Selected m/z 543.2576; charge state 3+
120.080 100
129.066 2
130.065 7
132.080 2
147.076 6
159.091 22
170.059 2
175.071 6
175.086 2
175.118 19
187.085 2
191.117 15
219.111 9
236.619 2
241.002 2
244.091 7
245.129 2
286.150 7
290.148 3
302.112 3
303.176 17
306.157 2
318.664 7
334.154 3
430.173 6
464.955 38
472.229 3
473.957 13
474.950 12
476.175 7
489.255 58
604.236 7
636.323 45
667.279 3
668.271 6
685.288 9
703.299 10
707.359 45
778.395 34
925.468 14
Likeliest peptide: SSWDQVFAAFWQR
Probability correct: 99%
Modified residues: none; Molecular formula: C77H102N20O20; Theoretical neutral mass: 1626.7579 Da; Mass error: -4.3 ppm; Intensity explained: 83%; Bond coverage: 10 of 12; Organism: Homo sapiens
Peak labels: {"immonium F": 120.08, "y3": 489.26, "y4": 636.32, "y5": 707.36, "y6": 778.40, "immonium W": 159.09, "y1": 175.12, "y2": 303.18, "int(FA-CO)": 191.12, "y7": 925.47, "b6": 703.30, "int(FA)": 219.11, "b6-H2O": 685.29, "int(DQ)": 244.09, "b4": 476.18, "y4^2": 318.66, "b5": 604.24, "y2-NH3": 286.15, "a2": 147.08, "b2": 175.07, "int(WDQ)": 430.17, "y3-NH3": 472.23, "int(WD)": 302.11, "int(FAA)": 290.15, "int(FW)": 334.15, "y3^2": 245.13, "int(FW-CO)": 306.16, "y3-NH3^2": 236.62}

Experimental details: Sampled organism(s): Homo sapiens. Protein digestion was performed with trypsin. Fragmentation technique: HCD.